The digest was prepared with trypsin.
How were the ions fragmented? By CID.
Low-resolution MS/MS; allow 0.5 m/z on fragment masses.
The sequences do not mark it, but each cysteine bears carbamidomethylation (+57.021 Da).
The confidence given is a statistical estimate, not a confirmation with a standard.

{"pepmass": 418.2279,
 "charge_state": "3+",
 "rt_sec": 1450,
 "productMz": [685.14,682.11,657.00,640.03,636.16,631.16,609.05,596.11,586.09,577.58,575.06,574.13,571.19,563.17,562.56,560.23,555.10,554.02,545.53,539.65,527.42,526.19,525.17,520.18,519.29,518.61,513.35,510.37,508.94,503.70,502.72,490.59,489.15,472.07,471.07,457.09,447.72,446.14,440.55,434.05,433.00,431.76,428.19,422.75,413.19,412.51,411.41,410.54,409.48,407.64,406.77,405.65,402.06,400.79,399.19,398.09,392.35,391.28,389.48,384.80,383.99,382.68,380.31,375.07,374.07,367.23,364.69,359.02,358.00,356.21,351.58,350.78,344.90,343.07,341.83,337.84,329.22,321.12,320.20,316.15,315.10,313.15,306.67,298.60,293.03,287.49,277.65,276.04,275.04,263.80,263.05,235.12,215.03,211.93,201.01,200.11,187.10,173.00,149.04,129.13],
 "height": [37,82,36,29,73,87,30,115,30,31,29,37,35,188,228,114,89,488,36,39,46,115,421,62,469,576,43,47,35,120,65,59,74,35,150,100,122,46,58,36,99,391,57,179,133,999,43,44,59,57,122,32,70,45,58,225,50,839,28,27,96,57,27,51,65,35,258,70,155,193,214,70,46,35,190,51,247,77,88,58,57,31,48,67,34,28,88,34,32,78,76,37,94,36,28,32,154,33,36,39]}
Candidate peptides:
1) KFDEHAPPLAK - 0.99
Modifications: none
Formula: C58H89N15O16
Monoisotopic mass: 1251.6612 Da
Share of listed intensity explained: 36%
Bonds covered: 8 of 10
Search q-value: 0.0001
Labelled peaks: 428.19 y4 | 525.17 y5 | 596.11 y6 | 431.76 y8++ | 562.56 y10++ | 276.04 b2 | 391.28 b3 | 329.22 b5++ | 364.69 b6++ | 413.19 b7++ | 518.61 b9++ | 554.02 b10++ | 320.20 b5-H2O++ | 392.35 b3 M+1 | 526.19 y5 M+1